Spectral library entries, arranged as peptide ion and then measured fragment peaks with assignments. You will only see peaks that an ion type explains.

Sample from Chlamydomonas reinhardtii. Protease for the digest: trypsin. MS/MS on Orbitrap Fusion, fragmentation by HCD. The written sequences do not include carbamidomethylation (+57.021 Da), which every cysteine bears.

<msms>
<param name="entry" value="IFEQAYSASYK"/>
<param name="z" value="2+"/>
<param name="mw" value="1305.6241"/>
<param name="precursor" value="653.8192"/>
<productMz>120.0808 129.1021 136.0755 147.1128 233.1647 261.1595 397.2082 405.1768 468.2461 555.2768 644.8173 718.3424 789.3793 900.4107 917.4344 1028.4663 1046.4788 1193.5482</productMz>
<height>50.4 18.0 14.6 20.1 100.0 78.2 13.4 11.0 19.5 33.1 11.9 50.8 60.0 20.8 54.6 17.7 76.3 38.6</height>
<assignment>"imm(F)" "y1-H2O" "imm(Y)" "y1" "a2" "b2" "y3" "FEQ internal" "y4" "y5" "precursor-H2O^2" "y6" "y7" "y8-NH3" "y8" "y9-H2O" "y9" "y10"</assignment>
</msms>
Confidence: firm

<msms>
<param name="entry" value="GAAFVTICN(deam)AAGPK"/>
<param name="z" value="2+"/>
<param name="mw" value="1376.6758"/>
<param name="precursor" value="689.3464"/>
<productMz>120.0808 155.0814 191.1179 200.1028 219.1128 219.1487 244.1658 247.1441 301.1870 319.1761 347.1708 372.2236 418.2444 443.2611 446.2403 547.2883 558.2875 718.3193 831.4005 932.4499 1031.5183 1178.5815</productMz>
<height>28.1 17.0 9.4 43.6 6.8 14.8 7.2 10.5 18.1 21.9 31.4 20.3 14.1 33.8 14.2 7.4 28.0 53.0 36.2 100.0 30.6 6.5</height>
<assignment>"imm(F)" "GP internal" "AF-CO internal" "b3" "AF internal" "FV-CO internal" "y2" "FV internal" "y3" "a4" "b4" "y4" "a5" "y5" "b5" "b6" "y6" "y7" "y8" "y9" "y10" "y11"</assignment>
</msms>
Confidence: firm

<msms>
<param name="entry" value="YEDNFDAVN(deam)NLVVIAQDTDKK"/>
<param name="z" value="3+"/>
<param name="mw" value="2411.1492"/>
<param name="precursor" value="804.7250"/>
<productMz>120.0808 129.1022 136.0757 265.1182 275.2073 293.1129 315.1298 343.1619 408.1408 669.2532 672.3778 734.3678 779.4268 814.9464 815.4479 855.3149 918.4883 945.9987 1003.0168 1003.5169 1017.5574 1060.5275 1116.6257 1125.0468 1125.5538</productMz>
<height>12.6 15.7 82.9 100.0 11.0 39.9 9.5 13.1 21.1 11.0 12.0 9.8 21.1 15.7 22.0 10.4 54.0 26.1 13.2 20.7 70.6 48.9 40.9 11.2 24.2</height>
<assignment>"imm(F)" "y1-H2O" "imm(Y)" "a2" "y2" "b2" "AQD internal" "N(deam)NL internal" "b3" "b5" "y12^2" "y6" "y14^2" "y15^2" "y15^2 13C" "b7" "y8" "y17^2" "y18^2" "y18^2 13C" "y9" "y19^2" "y10" "y20^2" "y20^2 13C"</assignment>
</msms>
Confidence: good
Alternative assignments: YEDNFDAVNN(deam)LVVIAQDTDKK (speculative)

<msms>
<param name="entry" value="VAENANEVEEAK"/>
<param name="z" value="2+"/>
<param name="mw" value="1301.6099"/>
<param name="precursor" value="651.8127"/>
<productMz>143.1178 147.1128 171.1126 476.2345 566.7584 642.8079 704.3469 818.3884 1003.4671 1132.5081</productMz>
<height>86.4 42.4 75.3 64.9 49.1 45.4 48.4 100.0 96.8 62.7</height>
<assignment>"a2" "y1" "b2" "y4" "y10^2" "precursor-H2O^2" "y6" "y7" "y9" "y10"</assignment>
</msms>
Confidence: firm